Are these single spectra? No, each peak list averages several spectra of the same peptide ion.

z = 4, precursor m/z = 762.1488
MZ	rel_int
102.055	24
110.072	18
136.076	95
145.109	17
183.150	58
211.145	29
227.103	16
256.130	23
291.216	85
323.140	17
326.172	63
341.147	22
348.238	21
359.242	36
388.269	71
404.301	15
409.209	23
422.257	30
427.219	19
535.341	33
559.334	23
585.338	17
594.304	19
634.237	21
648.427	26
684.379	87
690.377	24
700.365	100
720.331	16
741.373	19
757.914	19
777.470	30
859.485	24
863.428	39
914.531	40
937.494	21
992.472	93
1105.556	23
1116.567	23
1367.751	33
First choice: [+144.1021]-TLPEDYELPLDTFPENIHEILMK[+144.1021] 99%
Theoretical neutral mass: 3044.5660 Da
Explained intensity: 78%
Bonds covered: 14 of 22
Order taken from the database: T1-L2, P3-E4, P9-T12, P14-I17
Explained peaks: y1 (291.216), y2 (422.257), y3 (535.341), y4 (648.427), y5 (777.470), y6 (914.531), y10 (1367.751), y10++ (684.379), y11++ (757.914), b2 (359.242), b4 (585.338), b5 (700.365), b6 (863.428), b7 (992.472), b8 (1105.556), int(LP-CO) (183.150), int(LP) (211.145), int(PE) (227.103), int(PEN-H2O) (323.140), int(PLD) (326.172), int(PEN) (341.147), int(PLDT) (427.219), int(PEDYE) (634.237), int(PENIHE) (720.331), immonium E (102.055), immonium H (110.072), immonium Y (136.076), intact tag (145.109)

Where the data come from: Sampled organism(s): Plasmodium falciparum. MS/MS fragmentation: HCD.